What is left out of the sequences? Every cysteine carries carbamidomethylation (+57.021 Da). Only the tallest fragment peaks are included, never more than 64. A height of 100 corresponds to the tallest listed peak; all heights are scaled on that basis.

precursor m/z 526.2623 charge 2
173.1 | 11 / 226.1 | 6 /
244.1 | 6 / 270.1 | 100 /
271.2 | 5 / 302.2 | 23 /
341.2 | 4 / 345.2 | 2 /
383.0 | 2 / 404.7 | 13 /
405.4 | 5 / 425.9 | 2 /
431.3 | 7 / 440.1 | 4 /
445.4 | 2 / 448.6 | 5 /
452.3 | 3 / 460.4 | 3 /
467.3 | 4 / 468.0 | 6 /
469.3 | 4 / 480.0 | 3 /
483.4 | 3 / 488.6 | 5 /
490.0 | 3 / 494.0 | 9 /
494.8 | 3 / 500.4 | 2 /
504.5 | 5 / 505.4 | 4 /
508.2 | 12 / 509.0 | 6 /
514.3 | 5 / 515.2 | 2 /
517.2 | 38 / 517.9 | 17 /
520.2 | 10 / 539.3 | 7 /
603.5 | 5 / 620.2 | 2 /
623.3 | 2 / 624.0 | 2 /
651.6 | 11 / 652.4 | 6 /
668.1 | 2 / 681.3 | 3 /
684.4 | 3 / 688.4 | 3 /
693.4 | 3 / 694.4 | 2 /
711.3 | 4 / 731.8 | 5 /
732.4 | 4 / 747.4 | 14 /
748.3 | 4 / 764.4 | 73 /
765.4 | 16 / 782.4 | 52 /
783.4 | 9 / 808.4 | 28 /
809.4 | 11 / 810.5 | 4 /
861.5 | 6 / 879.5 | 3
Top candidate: ENPKNQAPPG (99%)
Formula: C44H70N14O16
Intensity explained: 57%
Cleavages seen: 3 of 9
Specificity: one end was not made by the enzyme
Fragment matches:
| m/z | ion |
|---|---|
| 173.1 | y2 |
| 270.1 | y3 |
| 808.4 | y8 |
| 404.7 | y8++ |
| 244.1 | b2 |
| 782.4 | b7 |
| 879.5 | b8 |
| 226.1 | b2-H2O |
| 764.4 | b7-H2O |
| 861.5 | b8-H2O |
| 517.2 | precursor-H2O++ |
| 783.4 | b7 isotope |
| 809.4 | y8 isotope |

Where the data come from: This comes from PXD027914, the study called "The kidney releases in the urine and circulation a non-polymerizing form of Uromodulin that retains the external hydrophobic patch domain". Sample: Homo sapiens. Recorded for this sample: method: Orbitrap Fusion Lumos, chymotrypsin digest, CID. Digested with chymotrypsin. Fragmentation = CID. Fragment m/z values are accurate only to about 0.5.